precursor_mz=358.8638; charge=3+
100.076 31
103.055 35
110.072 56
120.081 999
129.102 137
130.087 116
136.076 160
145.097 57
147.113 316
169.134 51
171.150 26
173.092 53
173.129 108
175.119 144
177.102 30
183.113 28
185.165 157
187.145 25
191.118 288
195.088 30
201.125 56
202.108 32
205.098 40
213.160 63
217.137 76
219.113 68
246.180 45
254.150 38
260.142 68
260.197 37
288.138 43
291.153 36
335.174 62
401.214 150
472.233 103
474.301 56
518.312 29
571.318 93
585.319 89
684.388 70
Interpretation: AFATVLHGMK, confident, 99%
Modified residues: none | Calculated mass: 1073.5692 Da | Intensity explained: 71% | Protein: Oligo-1,6-glucosidase 1 (malL, O06994) | Location: 353-362 | Precursor neutral mass: 1073.570 Da
Assignments: 110.072 = imm. H; 120.081 = imm. F; 129.102 = y1-H2O; 130.087 = y1-NH3; 145.097 = int(AT-CO); 147.113 = y1; 173.092 = int(AT); 173.129 = int(TV-CO); 183.113 = int(TV-H2O); 185.165 = int(VL-CO); 191.118 = a2; 195.088 = int(HG); 201.125 = int(TV); 213.160 = int(VL); 219.113 = b2; 260.142 = y2-H2O; 335.174 = y3; 472.233 = y4; 585.319 = y5; 684.388 = y6

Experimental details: Sampled organism(s): Bacillus subtilis subsp. subtilis str. 168. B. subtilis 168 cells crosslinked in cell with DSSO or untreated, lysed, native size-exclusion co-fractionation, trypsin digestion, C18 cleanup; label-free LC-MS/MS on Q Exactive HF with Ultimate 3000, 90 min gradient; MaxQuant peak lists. Recorded for this sample: strain: 168. The peptides come from proteins digested with trypsin.